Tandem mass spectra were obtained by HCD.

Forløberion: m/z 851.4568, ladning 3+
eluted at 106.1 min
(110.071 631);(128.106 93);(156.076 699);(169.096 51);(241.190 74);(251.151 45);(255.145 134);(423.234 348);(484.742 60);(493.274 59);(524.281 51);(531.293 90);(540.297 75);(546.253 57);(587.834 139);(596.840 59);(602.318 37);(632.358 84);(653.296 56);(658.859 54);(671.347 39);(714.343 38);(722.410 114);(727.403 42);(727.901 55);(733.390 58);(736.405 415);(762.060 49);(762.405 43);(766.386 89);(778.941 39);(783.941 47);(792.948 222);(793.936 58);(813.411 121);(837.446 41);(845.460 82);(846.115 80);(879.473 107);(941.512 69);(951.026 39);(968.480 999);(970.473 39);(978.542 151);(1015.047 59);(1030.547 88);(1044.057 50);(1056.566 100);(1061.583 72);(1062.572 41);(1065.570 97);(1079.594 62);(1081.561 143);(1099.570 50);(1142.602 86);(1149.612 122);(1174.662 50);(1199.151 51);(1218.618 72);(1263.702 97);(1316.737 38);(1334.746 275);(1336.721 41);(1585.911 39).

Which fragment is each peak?
y(1) 156.076; y(2) 255.145; y(4) 423.234; y(5) 524.281; y(6) 671.347; y(9) 968.480; y(9)^2+ 484.742; y(10) 1081.561; y(11) 1218.618; y(16)^2+ 837.446; y(19)^2+ 1030.547; y(21)^2+ 1142.602; y(21)^3+ 762.060; b(4) 493.274; b(6) 766.386; b(7) 879.473; b(8) 978.542; b(9) 1079.594; b(9)^2+ 540.297; b(10)^2+ 596.840; b(11) 1263.702; b(11)^2+ 632.358; b(12) 1334.746; b(13)^2+ 736.405; b(14)^2+ 792.948; b(17)^2+ 941.512; b(18)^2+ 1015.047; b(19)^2+ 1065.570; b(21)^2+ 1149.612; b(22)^2+ 1199.151; b(9)-H2O 1061.583; b(9)-H2O^2+ 531.293; b(10)-H2O 1174.662; b(10)-H2O^2+ 587.834; b(12)-H2O 1316.737; b(13)-H2O^2+ 727.403; b(14)-H2O^2+ 783.941; b(19)-H2O^2+ 1056.566; a(1) 128.106; a(2) 241.190; p-H2O^3+ 845.460; internal-PA 169.096; internal-HL 251.151; internal-PAEFT 546.253; imm(H) 110.071; b(13)-H2O^2+ isotope 727.901

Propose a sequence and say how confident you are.
#1 [+42.0106]-LLSHC[+57.0215]LLVTLAAHLPAEFTPAVH, 99%